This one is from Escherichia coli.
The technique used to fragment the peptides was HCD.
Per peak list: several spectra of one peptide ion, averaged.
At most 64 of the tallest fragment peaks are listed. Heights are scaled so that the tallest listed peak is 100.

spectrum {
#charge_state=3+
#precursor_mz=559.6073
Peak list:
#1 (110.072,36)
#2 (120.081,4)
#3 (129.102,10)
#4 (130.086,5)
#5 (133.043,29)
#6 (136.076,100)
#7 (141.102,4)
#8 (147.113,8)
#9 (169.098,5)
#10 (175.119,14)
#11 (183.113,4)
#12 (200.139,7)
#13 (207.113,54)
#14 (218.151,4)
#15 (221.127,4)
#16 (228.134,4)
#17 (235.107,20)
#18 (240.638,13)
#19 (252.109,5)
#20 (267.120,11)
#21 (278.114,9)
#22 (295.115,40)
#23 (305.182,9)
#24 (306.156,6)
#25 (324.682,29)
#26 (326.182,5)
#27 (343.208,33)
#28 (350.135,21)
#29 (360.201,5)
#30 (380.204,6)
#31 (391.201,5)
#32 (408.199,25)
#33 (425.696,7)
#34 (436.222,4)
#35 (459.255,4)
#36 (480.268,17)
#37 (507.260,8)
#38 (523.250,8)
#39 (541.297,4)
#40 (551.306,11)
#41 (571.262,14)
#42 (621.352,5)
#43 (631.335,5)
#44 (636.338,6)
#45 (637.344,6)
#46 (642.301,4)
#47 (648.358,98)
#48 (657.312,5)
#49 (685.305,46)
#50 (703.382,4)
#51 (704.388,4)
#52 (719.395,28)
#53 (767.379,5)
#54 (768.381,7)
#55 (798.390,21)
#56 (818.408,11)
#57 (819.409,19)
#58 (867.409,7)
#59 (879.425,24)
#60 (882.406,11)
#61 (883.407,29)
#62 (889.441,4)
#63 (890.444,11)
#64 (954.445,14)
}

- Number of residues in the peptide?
  15 residues in total.

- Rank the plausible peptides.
  (+43.01)-GGHIYNIC(+57.02)APAHPAR
Confidence: very high

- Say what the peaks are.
  y1: 175.119
y3: 343.208
y4: 480.268
y4++: 240.638
y5: 551.306
y6: 648.358
y6++: 324.682
y7: 719.395
y7++: 360.201
y8: 879.425
y13+++: 507.260
b3: 295.115
b4: 408.199
b5: 571.262
b6: 685.305
b7: 798.390
y3-NH3: 326.182
y6-NH3: 631.335
a3: 267.120
a4: 380.204
a6: 657.312
AP-CO internal: 141.102
AP internal: 169.098
NI-CO internal: 200.139
NI internal: 228.134
YN internal: 278.114
PAH internal: 306.156
IYN internal: 391.201
imm. H: 110.072
imm. C(cam): 133.043
imm. Y: 136.076